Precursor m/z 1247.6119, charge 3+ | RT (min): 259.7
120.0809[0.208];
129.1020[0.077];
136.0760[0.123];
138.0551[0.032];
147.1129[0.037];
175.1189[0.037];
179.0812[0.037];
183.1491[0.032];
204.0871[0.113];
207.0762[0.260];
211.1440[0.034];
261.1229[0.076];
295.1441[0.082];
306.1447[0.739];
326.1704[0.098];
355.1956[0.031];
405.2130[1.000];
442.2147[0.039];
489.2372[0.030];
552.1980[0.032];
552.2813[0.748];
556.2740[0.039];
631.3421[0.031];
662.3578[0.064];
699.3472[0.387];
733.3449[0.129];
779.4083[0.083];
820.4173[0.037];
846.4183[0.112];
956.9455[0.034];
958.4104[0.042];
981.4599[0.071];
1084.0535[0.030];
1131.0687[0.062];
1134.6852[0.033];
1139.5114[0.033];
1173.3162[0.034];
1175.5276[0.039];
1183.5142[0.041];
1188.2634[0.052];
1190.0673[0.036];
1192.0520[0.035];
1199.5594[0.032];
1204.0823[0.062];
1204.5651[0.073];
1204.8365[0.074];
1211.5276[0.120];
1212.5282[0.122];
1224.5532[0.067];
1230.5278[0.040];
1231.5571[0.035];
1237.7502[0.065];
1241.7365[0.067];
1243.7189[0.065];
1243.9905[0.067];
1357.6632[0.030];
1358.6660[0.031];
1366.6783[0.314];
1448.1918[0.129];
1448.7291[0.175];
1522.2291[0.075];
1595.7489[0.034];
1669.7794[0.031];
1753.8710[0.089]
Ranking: {"[Carbamyl]-YVVFFFYPLDFTFVC[Carbamidomethyl]PTEIIAFSDRAEEFK": "90%"}
Mods: carbamylation on the N-terminus and carbamidomethylation on C15; Molecular formula: C182H250N36O48S; Monoisotopic mass: 3739.7949 Da; Intensity explained: 69%; Taxon: Homo sapiens; Measured neutral mass: 3739.814 Da; Residues whose order the peaks leave open: P8-D10, F11-V14, C15-I20, A21-F22, S23-D24, R25-F29
Fragment ions:
405.2130	b_3+
552.2813	b_4+
306.1447	b_2+
699.3472	b_5+
1366.6783	y_23++
207.0762	b_1+
120.0809	Imm-F
1448.1918	y_24++
136.0760	Imm-Y
846.4183	b_6+
326.1704	int(PLD)
779.4083	y_6+
295.1441	int(FF)
129.1020	y_1-H2O+
261.1229	int(YP)
981.4599	y_8+
1204.0823	y_20++
442.2147	int(FFF)
147.1129	y_1+
179.0812	a_1+
956.9455	y_16++
211.1440	int(PL)
1199.5594	y_10+
183.1491	int(PL-CO)
489.2372	int(YPLD)
1357.6632	y_23-H2O++

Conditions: The biological source of the sample is Homo sapiens. The sample: material: cell line; strain: KURAMOCHI. Digestion protease: trypsin. Spectra were acquired by HCD fragmentation.